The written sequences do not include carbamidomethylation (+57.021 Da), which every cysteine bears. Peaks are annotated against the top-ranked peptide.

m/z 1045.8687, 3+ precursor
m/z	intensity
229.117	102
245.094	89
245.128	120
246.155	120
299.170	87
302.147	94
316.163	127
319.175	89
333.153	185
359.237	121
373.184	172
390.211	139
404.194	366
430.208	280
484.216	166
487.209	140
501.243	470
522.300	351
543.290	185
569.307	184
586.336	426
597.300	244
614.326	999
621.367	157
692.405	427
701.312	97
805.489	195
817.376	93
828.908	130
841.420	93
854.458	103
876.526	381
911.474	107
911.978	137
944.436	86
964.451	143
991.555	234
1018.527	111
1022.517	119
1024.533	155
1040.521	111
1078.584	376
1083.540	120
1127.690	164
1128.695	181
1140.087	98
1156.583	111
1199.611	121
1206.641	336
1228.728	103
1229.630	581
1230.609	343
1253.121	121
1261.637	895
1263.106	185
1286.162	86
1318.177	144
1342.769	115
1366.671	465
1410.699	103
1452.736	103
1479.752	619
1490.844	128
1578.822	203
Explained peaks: 614.33 is b6, 1261.64 is y22++, 1479.75 is y13, 1229.63 is y22-CH4SO++, 501.24 is b5, 1366.67 is y12, 692.41 is y6, 876.53 is y8, 1078.58 is y10, 522.30 is y4, 1206.64 is y11, 430.21 is int. PFGQ, 597.30 is b6-NH3, 991.56 is y9, 1578.82 is y14, 805.49 is y7, 543.29 is int. PFGQL, 333.15 is int. FGQ, 373.18 is b4, 484.22 is b5-NH3, 621.37 is y5, 1024.53 is precursor-CH4SO+++, 1318.18 is y23++, 911.98 is y16++ iso1, 828.91 is b15++, 316.16 is b3, 359.24 is y3, 1253.12 is y22-NH3++, 1199.61 is b11, 246.16 is y2, 245.13 is int. PF, 1018.53 is y18++, 911.47 is y16++, 1410.70 is y25++, 229.12 is int. EV, 701.31 is int. PM[+15.9949]LEVD, 302.15 is int. PFG, 245.09 is int. PM[+15.9949], 299.17 is int. GQL, 1286.16 is y23-CH4SO++
Proposed sequence: APFGQLPM[+15.9949]LEVDDKVLCQSDAIAVYLAR
Probability correct: 99%
Runners-up: n/a
Precursor mass error: +2.0 ppm | Bonds covered: 20 of 27 | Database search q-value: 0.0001 | Observed mass: 3134.584 Da

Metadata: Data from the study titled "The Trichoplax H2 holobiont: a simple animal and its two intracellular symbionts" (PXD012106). The origin of the sample is Trichoplax sp. H2. The sample: material: whole animals. Proteolysis: trypsin. Mass spectrometer Q Exactive, fragmentation HCD.